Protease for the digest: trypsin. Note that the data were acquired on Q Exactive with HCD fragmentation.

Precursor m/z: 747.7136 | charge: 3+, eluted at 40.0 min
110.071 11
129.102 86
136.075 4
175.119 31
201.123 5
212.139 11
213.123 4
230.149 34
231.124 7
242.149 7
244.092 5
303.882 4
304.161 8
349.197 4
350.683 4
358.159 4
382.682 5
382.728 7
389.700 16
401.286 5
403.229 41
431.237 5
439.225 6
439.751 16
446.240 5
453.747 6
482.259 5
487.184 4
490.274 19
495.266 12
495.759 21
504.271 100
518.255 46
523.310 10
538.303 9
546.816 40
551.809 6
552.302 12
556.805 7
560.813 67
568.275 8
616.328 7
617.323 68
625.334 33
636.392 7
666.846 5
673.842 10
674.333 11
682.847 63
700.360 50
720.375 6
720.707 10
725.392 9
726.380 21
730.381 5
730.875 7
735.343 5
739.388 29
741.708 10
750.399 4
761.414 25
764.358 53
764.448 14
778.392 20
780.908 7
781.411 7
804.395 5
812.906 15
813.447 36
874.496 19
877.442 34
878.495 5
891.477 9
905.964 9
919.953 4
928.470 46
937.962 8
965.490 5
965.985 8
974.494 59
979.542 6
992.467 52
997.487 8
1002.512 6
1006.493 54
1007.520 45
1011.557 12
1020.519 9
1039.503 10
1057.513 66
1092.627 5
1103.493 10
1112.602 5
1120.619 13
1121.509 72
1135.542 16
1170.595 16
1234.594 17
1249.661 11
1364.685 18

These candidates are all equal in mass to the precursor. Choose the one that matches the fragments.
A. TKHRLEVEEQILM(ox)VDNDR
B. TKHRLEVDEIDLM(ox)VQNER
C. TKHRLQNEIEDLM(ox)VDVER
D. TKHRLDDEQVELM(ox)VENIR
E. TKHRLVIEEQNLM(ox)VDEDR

Choice C, TKHRLQNEIEDLM(ox)VDVER. The b and y ion matches total 6 for A, 10 for B, 31 for C, 6 for D and 6 for E.

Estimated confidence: confident
Assigned peaks:
- immonium H, 110.071
- y1, 175.119
- b2-18, 212.139
- b2-17, 213.123
- b2, 230.149
- int. LQ, 242.149
- int. NE, 244.092
- y2, 304.161
- b3-18, 349.197
- y6-64^2, 350.683
- int. IED, 358.159
- y6^2, 382.682
- b6^2, 382.728
- y3, 403.229
- b7-17^2, 431.237
- y7^2, 439.225
- b7^2, 439.751
- b8-18^2, 495.266
- b8-17^2, 495.759
- b8^2, 504.271
- y4, 518.255
- b4, 523.310
- b9-18^2, 551.809
- b9-17^2, 552.302
- b9^2, 560.813
- b10-18^2, 616.328
- y5, 617.323
- b10^2, 625.334
- b5, 636.392
- b11-18^2, 673.842
- b11-17^2, 674.333
- b11^2, 682.847
- y6-64, 700.360
- p-64^3, 726.380
- b12-18^2, 730.381
- b12-17^2, 730.875
- b12^2, 739.388
- p-18^3, 741.708
- y6, 764.358
- b6, 764.448
- b13-17^2, 804.395
- b13^2, 812.906
- y7-64, 813.447
- y7, 877.442
- b7, 878.495
- y15-64^2, 905.964
- b15^2, 919.953
- y8-64, 928.470
- y15^2, 937.962
- y16-64^2, 974.494
- y8, 992.467
- y16-18^2, 997.487
- y16^2, 1006.493
- y9-64, 1057.513
- a9, 1092.627
- y9-18, 1103.493
- b9, 1120.619
- y9, 1121.509
- y10-64, 1170.595
- y10, 1234.594
- b10, 1249.661
- b11, 1364.685